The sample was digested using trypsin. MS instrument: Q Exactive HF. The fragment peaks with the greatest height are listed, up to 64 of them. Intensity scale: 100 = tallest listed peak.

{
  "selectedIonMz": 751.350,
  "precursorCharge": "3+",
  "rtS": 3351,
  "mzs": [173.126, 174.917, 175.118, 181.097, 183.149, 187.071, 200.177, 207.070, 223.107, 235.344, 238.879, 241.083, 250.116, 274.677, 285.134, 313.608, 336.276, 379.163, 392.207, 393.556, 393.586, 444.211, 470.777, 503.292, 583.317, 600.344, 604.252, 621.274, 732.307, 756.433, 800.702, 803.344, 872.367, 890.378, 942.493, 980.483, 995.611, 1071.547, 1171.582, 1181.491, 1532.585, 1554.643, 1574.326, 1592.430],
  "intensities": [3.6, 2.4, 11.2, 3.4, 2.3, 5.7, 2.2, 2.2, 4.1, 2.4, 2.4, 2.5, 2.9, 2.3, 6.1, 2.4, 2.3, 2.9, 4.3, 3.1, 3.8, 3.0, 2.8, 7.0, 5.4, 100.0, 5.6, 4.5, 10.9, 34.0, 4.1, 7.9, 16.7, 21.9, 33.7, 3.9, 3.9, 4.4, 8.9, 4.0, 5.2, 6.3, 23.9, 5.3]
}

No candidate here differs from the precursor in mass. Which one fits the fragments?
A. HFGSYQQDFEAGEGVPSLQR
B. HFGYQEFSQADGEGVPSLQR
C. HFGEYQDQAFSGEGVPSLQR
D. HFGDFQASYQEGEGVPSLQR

Best fit: D
Matches (b and y ions) = 6 for A, 6 for B, 6 for C and 12 for D.

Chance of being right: 99%
Peak identities: 600.344 (y5); 756.433 (y7); 942.493 (y9); 890.378 (b8); 872.367 (b8-H2O); 175.118 (y1); 732.307 (b6); 803.344 (b7); 503.292 (y4); 285.134 (b2); 187.071 (int EG); 604.252 (b5); 583.317 (y5-NH3); 1071.547 (y10); 1181.491 (b10); 379.163 (int SYQ)